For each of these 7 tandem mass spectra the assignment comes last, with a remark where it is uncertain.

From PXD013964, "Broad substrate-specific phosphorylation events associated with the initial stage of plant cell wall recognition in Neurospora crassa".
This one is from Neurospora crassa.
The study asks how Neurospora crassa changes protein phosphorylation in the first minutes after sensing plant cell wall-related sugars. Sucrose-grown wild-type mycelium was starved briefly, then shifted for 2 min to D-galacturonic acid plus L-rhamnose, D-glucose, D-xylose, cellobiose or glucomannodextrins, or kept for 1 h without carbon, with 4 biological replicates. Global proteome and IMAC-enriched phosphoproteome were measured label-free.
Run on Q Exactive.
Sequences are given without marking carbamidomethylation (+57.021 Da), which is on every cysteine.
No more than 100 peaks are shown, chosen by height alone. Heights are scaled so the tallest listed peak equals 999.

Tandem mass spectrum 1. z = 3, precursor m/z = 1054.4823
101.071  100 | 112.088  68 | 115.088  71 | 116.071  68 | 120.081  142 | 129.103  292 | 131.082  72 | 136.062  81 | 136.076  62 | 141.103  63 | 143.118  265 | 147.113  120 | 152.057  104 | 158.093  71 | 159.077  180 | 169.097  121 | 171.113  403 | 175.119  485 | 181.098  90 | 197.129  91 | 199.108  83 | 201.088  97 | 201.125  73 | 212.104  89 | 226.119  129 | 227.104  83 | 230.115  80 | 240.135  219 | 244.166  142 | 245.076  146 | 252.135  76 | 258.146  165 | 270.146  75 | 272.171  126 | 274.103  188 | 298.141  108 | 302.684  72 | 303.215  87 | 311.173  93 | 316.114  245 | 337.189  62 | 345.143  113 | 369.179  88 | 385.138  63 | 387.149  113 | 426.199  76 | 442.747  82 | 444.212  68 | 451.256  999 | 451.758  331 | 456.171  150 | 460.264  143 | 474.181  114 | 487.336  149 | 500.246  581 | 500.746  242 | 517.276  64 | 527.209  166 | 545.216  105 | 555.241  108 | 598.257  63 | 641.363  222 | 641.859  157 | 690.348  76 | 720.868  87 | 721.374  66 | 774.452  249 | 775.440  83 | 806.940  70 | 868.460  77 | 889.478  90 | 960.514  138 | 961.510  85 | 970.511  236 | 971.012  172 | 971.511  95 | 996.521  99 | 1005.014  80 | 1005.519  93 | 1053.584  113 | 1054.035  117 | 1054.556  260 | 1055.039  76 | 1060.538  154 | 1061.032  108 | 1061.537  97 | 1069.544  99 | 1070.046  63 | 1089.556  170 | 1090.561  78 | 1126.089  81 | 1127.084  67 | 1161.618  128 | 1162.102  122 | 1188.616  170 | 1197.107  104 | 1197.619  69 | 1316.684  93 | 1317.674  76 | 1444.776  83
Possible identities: {"VASADEAALES[Phospho]PTES[Phospho]VKQVEADSAEAIKR": "good", "VASADEAALES[Phospho]PT[Phospho]ESVKQVEADSAEAIKR": "speculative"}
Same sequence; the site is what is uncertain.
Mods: phosphorylation on S11 and phosphorylation on S15
Bonds covered: 13 of 28
Observed mass: 3160.425 Da
Interpreted peaks for the leading candidate:
Q immonium 101.071
R-17 immonium 112.088
a2 143.118
y1-17 158.093
b2 171.113
y1 175.119
internal ASA-18 212.104
internal ASA 230.115
b3-18 240.135
b3 258.146
internal SAD 274.103
y2 303.215
b4-18 311.173
internal ADE 316.114
internal ASAD 345.143
internal ADEA 387.149
b5-18 426.199
b5 444.212
y4 487.336
b6-18 555.241
y7 774.452
y15-98(2+) 806.940
y8 889.478
y9 960.514
y9+i 961.510
y18-98(2+) 970.511
y18-98(2+)+i 971.012
y18-98(2+)+2i 971.511
y10 1089.556
y10+i 1090.561
y11 1188.616
y12 1316.684
y12+i 1317.674
y13 1444.776

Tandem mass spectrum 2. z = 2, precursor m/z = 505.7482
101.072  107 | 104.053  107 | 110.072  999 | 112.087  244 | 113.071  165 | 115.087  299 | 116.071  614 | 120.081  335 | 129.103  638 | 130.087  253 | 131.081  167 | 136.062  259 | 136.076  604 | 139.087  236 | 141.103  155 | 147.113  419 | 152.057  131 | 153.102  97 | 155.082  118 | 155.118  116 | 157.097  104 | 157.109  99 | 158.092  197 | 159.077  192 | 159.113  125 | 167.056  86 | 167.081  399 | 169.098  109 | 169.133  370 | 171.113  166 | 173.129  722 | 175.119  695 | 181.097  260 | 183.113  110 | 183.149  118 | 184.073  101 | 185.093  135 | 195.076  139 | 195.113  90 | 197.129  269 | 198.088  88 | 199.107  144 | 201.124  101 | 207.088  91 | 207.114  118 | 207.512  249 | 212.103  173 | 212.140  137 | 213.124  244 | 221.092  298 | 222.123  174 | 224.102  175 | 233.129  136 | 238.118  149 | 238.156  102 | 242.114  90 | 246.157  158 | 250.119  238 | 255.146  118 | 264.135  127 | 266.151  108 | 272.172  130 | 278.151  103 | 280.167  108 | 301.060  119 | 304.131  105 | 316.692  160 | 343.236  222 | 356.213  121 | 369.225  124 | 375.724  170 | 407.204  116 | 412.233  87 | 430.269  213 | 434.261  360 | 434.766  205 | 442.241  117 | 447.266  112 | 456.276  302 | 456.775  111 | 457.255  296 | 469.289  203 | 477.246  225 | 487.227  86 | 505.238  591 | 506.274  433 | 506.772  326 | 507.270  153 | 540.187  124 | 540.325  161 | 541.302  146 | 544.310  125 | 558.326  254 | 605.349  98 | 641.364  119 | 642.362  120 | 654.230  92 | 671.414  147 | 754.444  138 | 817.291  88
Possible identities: no peptide assigned
Observed mass: 1009.482 Da

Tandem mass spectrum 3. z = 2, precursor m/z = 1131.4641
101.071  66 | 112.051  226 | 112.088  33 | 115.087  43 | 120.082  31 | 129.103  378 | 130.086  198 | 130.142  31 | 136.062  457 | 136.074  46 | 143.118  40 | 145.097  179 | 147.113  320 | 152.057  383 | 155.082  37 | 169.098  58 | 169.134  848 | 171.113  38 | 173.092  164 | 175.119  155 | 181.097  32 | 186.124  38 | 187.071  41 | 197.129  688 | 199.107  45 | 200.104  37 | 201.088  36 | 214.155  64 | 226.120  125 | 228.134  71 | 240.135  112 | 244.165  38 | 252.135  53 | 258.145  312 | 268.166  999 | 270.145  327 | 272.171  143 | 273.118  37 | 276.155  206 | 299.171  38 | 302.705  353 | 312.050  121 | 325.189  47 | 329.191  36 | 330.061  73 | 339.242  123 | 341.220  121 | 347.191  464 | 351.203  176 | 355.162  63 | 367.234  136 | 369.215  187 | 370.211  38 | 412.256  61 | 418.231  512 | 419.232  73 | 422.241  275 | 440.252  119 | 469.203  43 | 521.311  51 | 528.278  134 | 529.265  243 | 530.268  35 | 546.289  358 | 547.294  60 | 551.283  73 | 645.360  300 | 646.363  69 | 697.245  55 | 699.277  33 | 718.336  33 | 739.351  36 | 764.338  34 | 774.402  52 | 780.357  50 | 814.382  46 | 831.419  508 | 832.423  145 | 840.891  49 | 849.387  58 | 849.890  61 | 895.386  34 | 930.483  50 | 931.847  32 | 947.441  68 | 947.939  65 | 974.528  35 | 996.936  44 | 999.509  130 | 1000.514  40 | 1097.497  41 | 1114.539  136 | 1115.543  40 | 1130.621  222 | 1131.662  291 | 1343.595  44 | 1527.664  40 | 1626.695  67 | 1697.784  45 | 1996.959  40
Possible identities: {"TAPVAVS[Phospho]DNDDS[Phospho]VGEVQAAEK": "firm"}
Mods: phosphorylation on S7 and phosphorylation on S12
Bonds covered: 14 of 20
Observed mass: 2260.914 Da
Interpreted peaks:
Q immonium 101.071
y1-18 129.103
y1-17 130.086
internal VA-28 143.118
a2 145.097
y1 147.113
b2-18 155.082
internal AP 169.098
internal PV-28 169.134
internal VA 171.113
b2 173.092
internal GE 187.071
internal PV 197.129
internal QA 200.104
internal AE 201.088
internal VQ 228.134
b3-18 252.135
y2-18 258.145
internal APV 268.166
b3 270.145
y2 276.155
internal VQA 299.171
a4 341.220
y3 347.191
b4-18 351.203
internal PVAV 367.234
b4 369.215
internal VQAA 370.211
a5 412.256
y4 418.231
y4+i 419.232
b5-18 422.241
b5 440.252
b6-18 521.311
y5-18 528.278
y5-17 529.265
y5-17+i 530.268
y5 546.289
y5+i 547.294
y6 645.360
y6+i 646.363
y7 774.402
y8 831.419
y8+i 832.423
y9 930.483
y10-98 999.509
y10-98+i 1000.514
y10 1097.497
y11-98 1114.539
y11-98+i 1115.543
y13-98 1343.595

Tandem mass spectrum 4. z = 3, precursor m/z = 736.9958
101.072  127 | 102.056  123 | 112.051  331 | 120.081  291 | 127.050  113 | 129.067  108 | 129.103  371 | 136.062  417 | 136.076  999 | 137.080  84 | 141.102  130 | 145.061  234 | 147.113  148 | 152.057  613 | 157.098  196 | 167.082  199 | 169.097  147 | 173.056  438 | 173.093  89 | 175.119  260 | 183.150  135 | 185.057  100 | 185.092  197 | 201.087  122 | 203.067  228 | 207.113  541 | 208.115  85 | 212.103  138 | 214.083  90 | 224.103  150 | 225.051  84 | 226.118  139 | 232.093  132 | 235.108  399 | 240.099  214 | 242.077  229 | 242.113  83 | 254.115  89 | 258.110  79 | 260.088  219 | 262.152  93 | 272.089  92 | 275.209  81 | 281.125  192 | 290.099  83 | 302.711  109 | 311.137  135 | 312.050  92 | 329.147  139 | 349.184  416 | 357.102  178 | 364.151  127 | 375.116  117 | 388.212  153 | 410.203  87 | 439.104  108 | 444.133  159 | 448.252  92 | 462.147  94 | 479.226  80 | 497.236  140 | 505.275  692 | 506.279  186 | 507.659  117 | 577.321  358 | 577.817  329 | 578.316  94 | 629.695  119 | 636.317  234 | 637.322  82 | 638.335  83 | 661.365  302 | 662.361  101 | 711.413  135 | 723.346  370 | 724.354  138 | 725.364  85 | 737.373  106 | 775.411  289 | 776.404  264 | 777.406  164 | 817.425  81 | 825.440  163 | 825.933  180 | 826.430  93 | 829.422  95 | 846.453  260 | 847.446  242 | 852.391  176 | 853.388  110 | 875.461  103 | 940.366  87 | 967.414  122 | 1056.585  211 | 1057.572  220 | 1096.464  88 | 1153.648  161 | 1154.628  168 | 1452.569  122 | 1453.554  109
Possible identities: {"DGSDSPSGSVS[Phospho]PPIANGTNNKK": "fair", "DGSDSPSGS[Phospho]VSPPIANGTNNKK": "speculative", "DGSDSPS[Phospho]GSVSPPIANGTNNKK": "speculative"}
Same sequence; the site is what is uncertain.
Observed mass: 2207.966 Da
Interpreted peaks for the leading candidate:
y1-18 129.103
a2 145.061
y1 147.113
b2 173.056
internal PSG-18 224.103
a3 232.093
b3-18 242.077
internal PSG 242.113
b3 260.088
internal SDS-18 272.089
y2 275.209
internal SDS 290.099
internal SPSG 329.147
b4-18 357.102
b4 375.116
y7(2+) 388.212
b5-18 444.133
b5 462.147
y11(2+) 577.321
y11(2+)+i 577.817
y11(2+)+2i 578.316
y6 661.365
y6+i 662.361
y7 775.411
y7+i 776.404
y7+2i 777.406
y17-98(2+) 825.440
y17-98(2+)+i 825.933
y17-98(2+)+2i 826.430
y8-17 829.422
y8 846.453
y8+i 847.446
y10 1056.585
y10+i 1057.572
y11 1153.648

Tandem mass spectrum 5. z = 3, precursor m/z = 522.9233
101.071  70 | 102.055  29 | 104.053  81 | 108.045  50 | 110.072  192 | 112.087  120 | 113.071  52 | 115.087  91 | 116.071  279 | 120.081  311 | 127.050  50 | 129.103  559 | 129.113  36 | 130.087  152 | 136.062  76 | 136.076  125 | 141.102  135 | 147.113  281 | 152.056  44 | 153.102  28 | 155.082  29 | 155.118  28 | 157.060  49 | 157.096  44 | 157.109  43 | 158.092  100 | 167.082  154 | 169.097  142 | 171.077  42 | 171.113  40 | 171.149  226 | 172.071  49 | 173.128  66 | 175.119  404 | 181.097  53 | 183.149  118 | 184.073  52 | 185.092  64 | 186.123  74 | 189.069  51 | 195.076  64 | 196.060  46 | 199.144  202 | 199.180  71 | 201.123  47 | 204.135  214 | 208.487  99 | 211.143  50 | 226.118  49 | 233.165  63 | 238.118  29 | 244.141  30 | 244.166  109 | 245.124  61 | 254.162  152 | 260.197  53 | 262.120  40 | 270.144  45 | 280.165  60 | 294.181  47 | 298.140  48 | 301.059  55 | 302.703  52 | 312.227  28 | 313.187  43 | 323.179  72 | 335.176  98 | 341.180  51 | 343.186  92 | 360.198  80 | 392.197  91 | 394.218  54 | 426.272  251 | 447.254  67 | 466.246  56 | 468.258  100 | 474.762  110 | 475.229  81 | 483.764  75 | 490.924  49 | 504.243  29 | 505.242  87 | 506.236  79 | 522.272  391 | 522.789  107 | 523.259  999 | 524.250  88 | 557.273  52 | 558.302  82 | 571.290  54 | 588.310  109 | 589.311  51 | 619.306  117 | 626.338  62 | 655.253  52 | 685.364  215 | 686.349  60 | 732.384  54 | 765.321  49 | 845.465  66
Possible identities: not identified
Observed mass: 1565.748 Da

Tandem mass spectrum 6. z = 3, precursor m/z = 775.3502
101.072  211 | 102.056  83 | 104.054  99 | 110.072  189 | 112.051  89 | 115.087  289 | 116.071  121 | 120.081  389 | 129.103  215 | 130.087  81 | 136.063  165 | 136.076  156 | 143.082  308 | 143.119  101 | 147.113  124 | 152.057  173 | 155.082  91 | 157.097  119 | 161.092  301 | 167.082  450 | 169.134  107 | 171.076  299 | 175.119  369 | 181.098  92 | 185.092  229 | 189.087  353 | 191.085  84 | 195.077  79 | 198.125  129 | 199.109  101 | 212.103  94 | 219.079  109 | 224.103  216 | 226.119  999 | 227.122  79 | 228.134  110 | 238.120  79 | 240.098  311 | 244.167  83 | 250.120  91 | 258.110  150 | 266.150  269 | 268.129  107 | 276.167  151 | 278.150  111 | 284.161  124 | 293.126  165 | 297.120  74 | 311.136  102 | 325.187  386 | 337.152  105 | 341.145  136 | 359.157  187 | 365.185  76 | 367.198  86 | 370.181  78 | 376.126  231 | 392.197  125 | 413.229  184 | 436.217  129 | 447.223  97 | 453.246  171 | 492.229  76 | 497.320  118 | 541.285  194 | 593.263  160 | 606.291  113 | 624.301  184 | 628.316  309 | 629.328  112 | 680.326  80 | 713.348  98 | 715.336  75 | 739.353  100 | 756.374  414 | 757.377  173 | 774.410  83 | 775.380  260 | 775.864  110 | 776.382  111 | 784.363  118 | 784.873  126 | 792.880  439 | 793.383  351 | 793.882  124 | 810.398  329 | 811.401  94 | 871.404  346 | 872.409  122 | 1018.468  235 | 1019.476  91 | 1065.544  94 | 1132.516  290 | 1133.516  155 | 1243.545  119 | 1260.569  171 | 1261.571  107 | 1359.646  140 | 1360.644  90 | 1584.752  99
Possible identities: {"TSST[Phospho]PSVPQVQNFDQSGAHTR": "tentative", "TSS[Phospho]TPSVPQVQNFDQSGAHTR": "speculative", "TSSTPS[Phospho]VPQVQNFDQSGAHTR": "speculative", "TS[Phospho]STPSVPQVQNFDQSGAHTR": "speculative"}
Same sequence; the site is what is uncertain.
Observed mass: 2323.029 Da
Interpreted peaks for the leading candidate:
Q immonium 101.072
H immonium 110.072
F immonium 120.081
a2 161.092
b2-18 171.076
y1 175.119
b2 189.087
b3-18 258.110
internal PSV-18 266.150
y2 276.167
internal PSV 284.161
internal VPQ 325.187
b4-98 359.157
y7-17(2+) 370.181
y3 413.229
internal PQVQ 453.246
y5 541.285
y6 628.316
y6+i 629.328
y12(2+) 680.326
y7 756.374
y7+i 757.377
y14-17(2+) 784.363
y14-17(2+)+i 784.873
y14(2+) 792.880
y14(2+)+i 793.383
y14(2+)+2i 793.882
y8 871.404
y8+i 872.409
y9 1018.468
y9+i 1019.476
y10 1132.516
y10+i 1133.516
y11-17 1243.545
y11 1260.569
y11+i 1261.571
y12 1359.646
y12+i 1360.644
y14 1584.752

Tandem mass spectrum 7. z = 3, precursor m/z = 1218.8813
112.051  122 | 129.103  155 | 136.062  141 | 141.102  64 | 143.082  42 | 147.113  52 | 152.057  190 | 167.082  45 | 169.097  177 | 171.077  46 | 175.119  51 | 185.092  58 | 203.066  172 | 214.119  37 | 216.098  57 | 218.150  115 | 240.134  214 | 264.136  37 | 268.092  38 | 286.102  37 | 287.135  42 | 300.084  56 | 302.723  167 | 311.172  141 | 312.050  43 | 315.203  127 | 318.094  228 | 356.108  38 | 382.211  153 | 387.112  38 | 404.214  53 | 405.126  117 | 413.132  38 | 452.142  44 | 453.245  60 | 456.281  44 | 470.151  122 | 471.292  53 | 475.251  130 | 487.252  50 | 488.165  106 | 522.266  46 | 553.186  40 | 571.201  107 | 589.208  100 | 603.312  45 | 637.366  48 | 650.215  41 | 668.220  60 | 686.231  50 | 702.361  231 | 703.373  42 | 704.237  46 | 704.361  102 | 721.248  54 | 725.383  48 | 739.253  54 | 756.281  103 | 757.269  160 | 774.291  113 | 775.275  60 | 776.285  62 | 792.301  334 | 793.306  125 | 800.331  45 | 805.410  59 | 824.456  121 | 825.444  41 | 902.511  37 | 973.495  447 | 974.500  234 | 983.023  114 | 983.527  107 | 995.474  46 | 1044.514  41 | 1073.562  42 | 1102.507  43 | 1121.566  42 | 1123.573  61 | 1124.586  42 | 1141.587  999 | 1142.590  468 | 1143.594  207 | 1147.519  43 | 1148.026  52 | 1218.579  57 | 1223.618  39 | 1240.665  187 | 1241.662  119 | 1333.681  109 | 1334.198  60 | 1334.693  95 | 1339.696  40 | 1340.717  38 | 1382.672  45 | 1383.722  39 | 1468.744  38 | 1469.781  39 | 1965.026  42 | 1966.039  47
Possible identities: no confident match
Observed mass: 3653.622 Da